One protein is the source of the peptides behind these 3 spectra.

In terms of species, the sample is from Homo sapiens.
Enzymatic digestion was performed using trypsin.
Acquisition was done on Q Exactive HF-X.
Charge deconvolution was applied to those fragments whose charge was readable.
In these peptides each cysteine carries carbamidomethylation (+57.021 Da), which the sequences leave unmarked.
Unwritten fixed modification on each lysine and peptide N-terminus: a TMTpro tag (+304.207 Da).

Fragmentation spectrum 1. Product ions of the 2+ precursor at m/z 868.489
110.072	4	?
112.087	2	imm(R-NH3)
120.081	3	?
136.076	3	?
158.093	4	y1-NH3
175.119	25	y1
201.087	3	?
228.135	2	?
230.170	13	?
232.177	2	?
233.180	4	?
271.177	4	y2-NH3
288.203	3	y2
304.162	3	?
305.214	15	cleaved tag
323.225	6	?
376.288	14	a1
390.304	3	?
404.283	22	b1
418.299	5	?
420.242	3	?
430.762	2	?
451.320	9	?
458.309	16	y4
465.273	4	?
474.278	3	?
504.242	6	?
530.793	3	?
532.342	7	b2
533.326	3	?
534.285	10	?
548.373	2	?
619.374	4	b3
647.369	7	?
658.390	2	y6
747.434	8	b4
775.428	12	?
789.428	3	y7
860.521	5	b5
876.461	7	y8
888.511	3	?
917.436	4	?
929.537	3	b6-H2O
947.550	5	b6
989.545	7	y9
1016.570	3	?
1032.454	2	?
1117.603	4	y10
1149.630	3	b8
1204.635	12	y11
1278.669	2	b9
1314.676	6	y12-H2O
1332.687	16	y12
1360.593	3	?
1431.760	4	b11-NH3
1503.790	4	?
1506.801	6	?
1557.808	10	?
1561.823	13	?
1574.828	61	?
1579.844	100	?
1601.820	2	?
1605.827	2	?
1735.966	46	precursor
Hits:
* VQSQLSMAEAVLR [very high, 99%]

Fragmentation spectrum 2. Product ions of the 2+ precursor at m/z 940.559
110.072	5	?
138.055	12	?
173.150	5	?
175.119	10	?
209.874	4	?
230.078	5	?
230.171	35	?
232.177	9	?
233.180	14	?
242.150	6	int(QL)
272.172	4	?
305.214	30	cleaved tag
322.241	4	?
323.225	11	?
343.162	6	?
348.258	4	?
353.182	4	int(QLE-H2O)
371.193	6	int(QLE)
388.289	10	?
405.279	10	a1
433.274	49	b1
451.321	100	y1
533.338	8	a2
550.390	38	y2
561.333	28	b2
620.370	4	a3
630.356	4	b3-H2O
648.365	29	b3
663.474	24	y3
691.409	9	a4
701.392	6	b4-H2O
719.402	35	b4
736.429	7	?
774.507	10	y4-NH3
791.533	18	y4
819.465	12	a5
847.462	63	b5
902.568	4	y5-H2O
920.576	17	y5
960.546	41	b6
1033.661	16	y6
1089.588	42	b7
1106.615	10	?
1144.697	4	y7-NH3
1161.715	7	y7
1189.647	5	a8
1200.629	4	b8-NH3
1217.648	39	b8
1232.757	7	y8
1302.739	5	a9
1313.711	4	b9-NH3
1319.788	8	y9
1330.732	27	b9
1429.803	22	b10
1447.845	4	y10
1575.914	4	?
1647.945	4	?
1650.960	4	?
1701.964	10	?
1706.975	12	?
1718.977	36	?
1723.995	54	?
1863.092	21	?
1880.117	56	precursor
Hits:
* QQSAQLEQLVK [very high, 99%]

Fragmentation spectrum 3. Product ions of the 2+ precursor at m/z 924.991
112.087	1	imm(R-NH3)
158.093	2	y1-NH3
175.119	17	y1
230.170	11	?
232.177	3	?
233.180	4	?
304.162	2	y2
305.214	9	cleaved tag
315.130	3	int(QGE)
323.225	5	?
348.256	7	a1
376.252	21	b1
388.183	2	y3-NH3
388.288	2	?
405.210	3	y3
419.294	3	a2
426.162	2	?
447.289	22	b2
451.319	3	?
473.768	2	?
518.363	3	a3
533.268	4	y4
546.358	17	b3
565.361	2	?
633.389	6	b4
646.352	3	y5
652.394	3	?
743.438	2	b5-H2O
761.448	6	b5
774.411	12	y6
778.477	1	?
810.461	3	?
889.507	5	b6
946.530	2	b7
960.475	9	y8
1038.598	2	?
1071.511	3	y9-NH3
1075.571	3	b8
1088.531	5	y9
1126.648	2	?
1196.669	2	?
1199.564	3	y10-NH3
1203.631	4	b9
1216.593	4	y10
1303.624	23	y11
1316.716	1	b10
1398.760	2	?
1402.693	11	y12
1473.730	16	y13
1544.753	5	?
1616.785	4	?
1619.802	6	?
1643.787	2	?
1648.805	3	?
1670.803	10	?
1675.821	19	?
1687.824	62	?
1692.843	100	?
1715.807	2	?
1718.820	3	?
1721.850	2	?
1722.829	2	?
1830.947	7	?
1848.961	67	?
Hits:
* AAVSQQGEQLQTER [very high, 99%]

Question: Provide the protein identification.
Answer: FYVE and coiled-coil domain-containing protein 1 (FYCO1, Q9BQS8).

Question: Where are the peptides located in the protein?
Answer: AAVSQQGEQLQTER (265-278), QQSAQLEQLVK (423-433), VQSQLSMAEAVLR (809-821).

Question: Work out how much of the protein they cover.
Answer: 38 of 1478 residues, which is 3%.